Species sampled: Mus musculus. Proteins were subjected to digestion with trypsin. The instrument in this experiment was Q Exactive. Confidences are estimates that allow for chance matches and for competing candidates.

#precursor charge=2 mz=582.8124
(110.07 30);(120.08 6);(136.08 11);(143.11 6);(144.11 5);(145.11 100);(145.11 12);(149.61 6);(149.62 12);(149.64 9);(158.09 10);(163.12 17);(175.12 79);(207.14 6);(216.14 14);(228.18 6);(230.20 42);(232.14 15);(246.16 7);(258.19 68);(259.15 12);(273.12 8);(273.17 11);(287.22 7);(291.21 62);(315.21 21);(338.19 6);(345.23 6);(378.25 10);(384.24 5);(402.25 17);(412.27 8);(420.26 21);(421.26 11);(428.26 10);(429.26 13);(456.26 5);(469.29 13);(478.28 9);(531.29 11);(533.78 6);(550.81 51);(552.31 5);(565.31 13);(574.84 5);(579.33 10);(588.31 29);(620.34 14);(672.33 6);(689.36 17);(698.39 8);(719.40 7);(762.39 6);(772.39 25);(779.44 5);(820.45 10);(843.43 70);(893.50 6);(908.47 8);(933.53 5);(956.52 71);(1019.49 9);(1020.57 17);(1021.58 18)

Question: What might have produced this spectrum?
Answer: (itraq4)-LAM(ox)TGAGIDR 0.99

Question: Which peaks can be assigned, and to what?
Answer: {"145.11": "tag ion", "158.09": "y1-NH3", "175.12": "y1", "230.20": "a1", "258.19": "b1", "273.12": "y2-NH3", "412.27": "b3-CH4SO", "531.29": "y5", "550.81": "precursor-CH4SO++", "588.31": "y6", "672.33": "y7-NH3", "689.36": "y7", "698.39": "b7-CH4SO", "762.39": "b7", "772.39": "y8-CH4SO", "843.43": "y9-CH4SO"}

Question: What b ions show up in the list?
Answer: b1 and b7.